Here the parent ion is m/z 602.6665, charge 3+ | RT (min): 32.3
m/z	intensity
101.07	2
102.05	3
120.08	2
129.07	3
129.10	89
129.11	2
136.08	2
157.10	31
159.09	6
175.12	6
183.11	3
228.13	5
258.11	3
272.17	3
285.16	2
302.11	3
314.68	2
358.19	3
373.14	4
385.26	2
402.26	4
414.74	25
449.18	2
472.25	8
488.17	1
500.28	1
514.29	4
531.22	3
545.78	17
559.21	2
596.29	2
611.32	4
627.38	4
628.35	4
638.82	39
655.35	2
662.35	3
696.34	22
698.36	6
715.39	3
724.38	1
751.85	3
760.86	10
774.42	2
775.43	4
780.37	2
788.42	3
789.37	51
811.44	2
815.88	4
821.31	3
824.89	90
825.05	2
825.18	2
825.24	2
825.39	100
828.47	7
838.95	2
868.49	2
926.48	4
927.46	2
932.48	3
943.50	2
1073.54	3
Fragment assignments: y1 175.12, y2 272.17, y3 385.26, y4 514.29, y5 627.38, y6 774.42, y8 932.48, b2 157.10, b6 662.35, b7 775.43, y8-CH4SO 868.49, a2 129.10, immonium E 102.05, immonium R 129.11, immonium Y 136.08
Sequence: GVKVDYLVGTM[+15.9949]IEIPR 0.99
Modifications: oxidation on M11
Bonds covered: 10 of 15
Protein: Pyruvate, phosphate dikinase (Amuc_1974, B2UNS1)
Residues: 773-788
Protein's organism: Akkermansia muciniphila
Measured neutral mass: 1804.978 Da
Looks chimeric with: GVAGEDWFDISPEARR (3+, m/z 602.29): b3 228.13, b4 285.16, y3 402.26, y5 628.35, y6 715.39, y7 828.47, y8 943.50

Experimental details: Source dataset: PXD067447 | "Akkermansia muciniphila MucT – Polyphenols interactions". Species sampled: Akkermansia muciniphila ATCC BAA-835. Experimental condition: strain: MucT (ATCC BAA-835); material: cells; medium: basal medium; treatment: vehicle control; time: 21 h. Protease: trypsin. The instrument in this experiment was Orbitrap Exploris 480; ions were fragmented by HCD.